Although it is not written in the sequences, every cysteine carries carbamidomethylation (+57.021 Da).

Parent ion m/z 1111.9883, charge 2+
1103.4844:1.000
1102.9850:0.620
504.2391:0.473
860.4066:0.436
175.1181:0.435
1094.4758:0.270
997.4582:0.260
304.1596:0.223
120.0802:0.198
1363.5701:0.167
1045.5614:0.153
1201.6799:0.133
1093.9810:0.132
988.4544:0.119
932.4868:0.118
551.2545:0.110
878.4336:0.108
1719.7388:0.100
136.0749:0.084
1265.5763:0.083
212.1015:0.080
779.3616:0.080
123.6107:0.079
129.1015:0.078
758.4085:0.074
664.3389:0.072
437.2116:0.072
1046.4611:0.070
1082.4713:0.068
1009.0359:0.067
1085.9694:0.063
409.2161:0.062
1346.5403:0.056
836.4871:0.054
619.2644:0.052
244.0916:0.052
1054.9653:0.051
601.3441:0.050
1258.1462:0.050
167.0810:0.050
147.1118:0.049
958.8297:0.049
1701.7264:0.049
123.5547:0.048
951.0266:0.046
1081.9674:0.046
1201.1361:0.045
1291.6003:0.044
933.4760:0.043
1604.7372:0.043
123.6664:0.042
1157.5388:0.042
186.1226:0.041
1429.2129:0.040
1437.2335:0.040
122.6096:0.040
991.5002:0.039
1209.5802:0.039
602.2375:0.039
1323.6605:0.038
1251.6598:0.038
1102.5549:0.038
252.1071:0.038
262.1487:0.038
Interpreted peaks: none
Shortlist: unknown

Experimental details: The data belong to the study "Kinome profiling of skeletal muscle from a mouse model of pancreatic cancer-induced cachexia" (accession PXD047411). This sample is of Mus musculus origin. The sample: strain: C57BL/6J; material: quadriceps muscle; extract: multiplexed kinase inhibitor bead enrichment. The proteins underwent trypsin digestion. Precursors were fragmented using HCD; instrument: Q Exactive HF.